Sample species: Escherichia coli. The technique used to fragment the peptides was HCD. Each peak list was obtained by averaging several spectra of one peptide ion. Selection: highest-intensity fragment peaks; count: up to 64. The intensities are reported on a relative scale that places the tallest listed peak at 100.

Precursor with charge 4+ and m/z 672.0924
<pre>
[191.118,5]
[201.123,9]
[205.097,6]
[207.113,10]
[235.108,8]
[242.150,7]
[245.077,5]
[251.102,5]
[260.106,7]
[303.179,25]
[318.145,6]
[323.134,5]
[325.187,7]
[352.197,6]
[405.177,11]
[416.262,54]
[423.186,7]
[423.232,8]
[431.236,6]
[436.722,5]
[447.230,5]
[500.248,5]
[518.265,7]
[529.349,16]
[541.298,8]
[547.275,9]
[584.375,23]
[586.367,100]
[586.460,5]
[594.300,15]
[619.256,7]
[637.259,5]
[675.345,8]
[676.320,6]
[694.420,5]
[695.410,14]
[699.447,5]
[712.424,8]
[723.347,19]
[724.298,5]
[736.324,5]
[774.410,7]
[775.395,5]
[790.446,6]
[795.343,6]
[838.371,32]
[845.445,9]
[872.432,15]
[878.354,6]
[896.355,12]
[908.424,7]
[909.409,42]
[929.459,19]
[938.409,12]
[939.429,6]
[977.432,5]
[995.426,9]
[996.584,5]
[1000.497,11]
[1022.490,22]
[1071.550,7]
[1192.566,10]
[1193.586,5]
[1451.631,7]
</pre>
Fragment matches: y2 +QR 303.18, y3 +I 416.26, y4 +L 529.35, y5 +G 586.37, y6 +L 699.45, b4 423.19, b3-H2O 318.15, b4-H2O 405.18, b5-H2O 518.27, int TLH 352.20
Proposed peptides:
- ATYSINNDGITLHLN(deam)GADDLGLIQR (60%)
- ATYSINN(deam)DGITLHLNGADDLGLIQR (15%)
- ATYSIN(deam)NDGITLHLNGADDLGLIQR (15%)
Protein match: Peptidase B (pepB, P37095)
Location: 22-46
Taxon: Escherichia coli